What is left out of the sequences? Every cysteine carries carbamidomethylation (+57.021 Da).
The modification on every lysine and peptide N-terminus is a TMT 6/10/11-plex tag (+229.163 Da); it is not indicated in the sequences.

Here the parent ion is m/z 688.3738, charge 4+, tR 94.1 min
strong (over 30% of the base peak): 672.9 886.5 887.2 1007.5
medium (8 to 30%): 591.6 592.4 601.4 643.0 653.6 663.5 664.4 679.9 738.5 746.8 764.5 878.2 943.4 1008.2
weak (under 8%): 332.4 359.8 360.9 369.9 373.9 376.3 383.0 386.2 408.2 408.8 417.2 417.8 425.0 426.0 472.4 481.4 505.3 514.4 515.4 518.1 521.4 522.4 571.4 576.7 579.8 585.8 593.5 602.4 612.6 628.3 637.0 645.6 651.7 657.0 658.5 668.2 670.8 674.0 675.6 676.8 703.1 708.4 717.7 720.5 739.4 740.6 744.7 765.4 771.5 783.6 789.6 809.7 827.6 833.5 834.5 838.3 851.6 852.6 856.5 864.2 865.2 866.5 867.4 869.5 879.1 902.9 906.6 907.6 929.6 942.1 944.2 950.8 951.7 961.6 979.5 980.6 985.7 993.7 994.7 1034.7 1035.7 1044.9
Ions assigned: 386.2 is y3, 514.4 is y4, 515.4 is y4 M+1, 521.4 is b3, 522.4 is b3 M+1, 591.6 is y15(3+), 601.4 is y5, 602.4 is y5 M+1, 663.5 is b5, 664.4 is b5 M+1, 738.5 is y6, 739.4 is y6 M+1, 746.8 is b19(3+), 764.5 is b6 or b13(2+), 851.6 is b7, 852.6 is b7 M+1, 866.5 is y7, 867.4 is y7 M+1, 886.5 is y15(2+) or b15(2+), 943.4 is b16(2+), 1007.5 is b17(2+)
Best hit: SGFAATSQPGPR(me2)LPFIQHSQNPR
Confidence: 75%
Other possibilities: nothing close

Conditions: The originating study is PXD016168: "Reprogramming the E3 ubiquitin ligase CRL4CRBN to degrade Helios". Biological source: Homo sapiens. Digest: trypsin. Setup: Orbitrap Fusion Lumos, CID. Fragments were measured at unit resolution, so match them within 0.5 m/z.